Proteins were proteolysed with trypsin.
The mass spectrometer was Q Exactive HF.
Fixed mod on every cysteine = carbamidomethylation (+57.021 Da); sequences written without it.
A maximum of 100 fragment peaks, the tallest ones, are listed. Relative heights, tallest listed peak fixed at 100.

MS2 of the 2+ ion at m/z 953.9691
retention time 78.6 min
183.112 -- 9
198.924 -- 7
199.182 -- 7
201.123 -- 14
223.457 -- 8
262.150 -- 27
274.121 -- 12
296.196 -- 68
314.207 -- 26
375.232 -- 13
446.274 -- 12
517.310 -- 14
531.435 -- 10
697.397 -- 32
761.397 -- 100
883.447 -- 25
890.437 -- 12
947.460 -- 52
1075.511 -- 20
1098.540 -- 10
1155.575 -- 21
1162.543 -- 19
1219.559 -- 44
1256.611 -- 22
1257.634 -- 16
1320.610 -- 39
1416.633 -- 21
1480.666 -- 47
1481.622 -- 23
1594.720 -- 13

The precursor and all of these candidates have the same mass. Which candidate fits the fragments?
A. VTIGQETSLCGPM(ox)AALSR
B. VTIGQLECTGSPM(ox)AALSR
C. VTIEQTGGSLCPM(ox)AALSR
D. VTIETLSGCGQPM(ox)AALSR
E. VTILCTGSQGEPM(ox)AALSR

E, sequence VTILCTGSQGEPM(ox)AALSR. b and y ion matches: 7 for A, 7 for B, 7 for C, 7 for D and 14 for E.

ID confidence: very strong, 99%
Fragment annotation:
* 262.150 = y(2)
* 375.232 = y(3)
* 446.274 = y(4)
* 517.310 = y(5)
* 761.397 = y(7)
* 890.437 = y(8)
* 947.460 = y(9)
* 1075.511 = y(10)
* 1162.543 = y(11)
* 1219.559 = y(12)
* 1320.610 = y(13)
* 1480.666 = y(14)
* 201.123 = b(2)
* 314.207 = b(3)
* 697.397 = y(7)-CH4SO
* 1155.575 = y(12)-CH4SO
* 1256.611 = y(13)-CH4SO
* 183.112 = b(2)-H2O
* 296.196 = b(3)-H2O
* 274.121 = int(LC)